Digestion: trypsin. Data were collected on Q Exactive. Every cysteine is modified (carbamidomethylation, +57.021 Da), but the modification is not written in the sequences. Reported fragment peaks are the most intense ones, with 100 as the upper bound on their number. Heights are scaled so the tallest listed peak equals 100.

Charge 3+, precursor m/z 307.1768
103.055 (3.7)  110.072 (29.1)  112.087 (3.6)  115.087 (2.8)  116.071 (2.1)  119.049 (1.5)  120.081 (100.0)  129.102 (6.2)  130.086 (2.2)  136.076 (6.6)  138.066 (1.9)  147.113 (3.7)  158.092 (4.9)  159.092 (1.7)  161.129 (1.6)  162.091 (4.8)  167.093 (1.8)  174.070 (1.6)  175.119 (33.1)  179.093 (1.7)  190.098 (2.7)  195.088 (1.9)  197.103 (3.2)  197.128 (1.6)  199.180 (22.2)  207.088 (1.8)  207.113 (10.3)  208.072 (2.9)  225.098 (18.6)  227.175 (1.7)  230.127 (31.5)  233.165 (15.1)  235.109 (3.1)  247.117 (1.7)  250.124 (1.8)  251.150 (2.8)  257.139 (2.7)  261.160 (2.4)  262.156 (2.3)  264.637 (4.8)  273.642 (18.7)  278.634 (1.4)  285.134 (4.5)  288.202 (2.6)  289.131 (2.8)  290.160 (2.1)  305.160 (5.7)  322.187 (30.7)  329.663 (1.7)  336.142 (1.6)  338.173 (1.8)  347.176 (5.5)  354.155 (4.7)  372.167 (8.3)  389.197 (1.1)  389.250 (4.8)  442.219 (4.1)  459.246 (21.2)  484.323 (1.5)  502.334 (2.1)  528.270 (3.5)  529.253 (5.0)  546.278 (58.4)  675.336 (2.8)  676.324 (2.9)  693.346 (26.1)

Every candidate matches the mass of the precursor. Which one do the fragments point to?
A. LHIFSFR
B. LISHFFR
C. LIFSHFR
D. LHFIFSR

Candidate C. Matches among the b and y ions: 3 for A, 5 for B, 9 for C and 3 for D.

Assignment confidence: firm
Peak identities:
110.072  imm. H
112.087  imm. R-NH3
120.081  imm. F
158.092  y1-NH3
175.119  y1
197.103  internal-SH-CO
199.180  a2
207.088  internal-SH-H2O
207.113  internal-FS-CO
225.098  internal-SH
227.175  b2
230.127  y3++
233.165  internal-IF-CO
235.109  internal-FS
257.139  internal-HF-CO
261.160  internal-IF
264.637  y4-H2O++
273.642  y4++
285.134  internal-HF
305.160  y2-NH3
322.187  y2
338.173  y5-H2O++
347.176  y5++
354.155  internal-FSH-H2O
372.167  internal-FSH
442.219  y3-NH3
459.246  y3
528.270  y4-H2O
529.253  y4-NH3
546.278  y4
675.336  y5-H2O
676.324  y5-NH3
693.346  y5